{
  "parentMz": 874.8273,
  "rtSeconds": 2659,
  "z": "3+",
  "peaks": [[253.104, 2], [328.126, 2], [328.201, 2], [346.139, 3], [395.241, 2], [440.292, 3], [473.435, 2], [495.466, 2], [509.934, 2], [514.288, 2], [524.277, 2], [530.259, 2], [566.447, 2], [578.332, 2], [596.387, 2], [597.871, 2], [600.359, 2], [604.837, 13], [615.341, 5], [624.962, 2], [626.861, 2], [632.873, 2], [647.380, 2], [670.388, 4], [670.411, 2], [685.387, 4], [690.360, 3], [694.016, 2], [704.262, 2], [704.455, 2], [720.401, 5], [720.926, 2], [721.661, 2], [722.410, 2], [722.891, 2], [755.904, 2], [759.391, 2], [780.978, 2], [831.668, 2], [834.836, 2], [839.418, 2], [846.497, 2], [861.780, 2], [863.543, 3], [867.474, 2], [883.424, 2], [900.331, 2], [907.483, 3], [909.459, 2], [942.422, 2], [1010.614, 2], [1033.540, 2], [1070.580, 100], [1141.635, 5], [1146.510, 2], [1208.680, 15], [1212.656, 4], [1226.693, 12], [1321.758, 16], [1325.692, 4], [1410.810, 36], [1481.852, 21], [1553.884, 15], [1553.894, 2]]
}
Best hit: ALAAIRPAVFESLAAAPPTESLALSR, probability 90%
Calculated mass: 2621.4541 Da; Error: +2.3 ppm; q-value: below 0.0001; From protein: ABC transporter, ATP-binding protein cydC (cydC, A0A0H3C4M4); Residues: 99-124; Species: Caulobacter vibrioides; Measured neutral mass: 2621.460 Da
Fragment matches: 1070.580 is y_10 | 1141.635 is y_11 | 1212.656 is y_12 | 440.292 is b_5 | 596.387 is b_6 | 863.543 is b_9 | 1010.614 is b_10 | 1226.693 is b_12 | 670.388 is b_13^2+ | 1410.810 is b_14 | 1481.852 is b_15 | 1208.680 is b_12-H2O | 604.837 is b_12-H2O^2+ | 1321.758 is b_13-H2O

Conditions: This one is from Caulobacter vibrioides NA1000. Conditions of this sample: strain: NA1000; material: whole cells. Protease for the digest: trypsin. Source instrument: timsTOF Pro.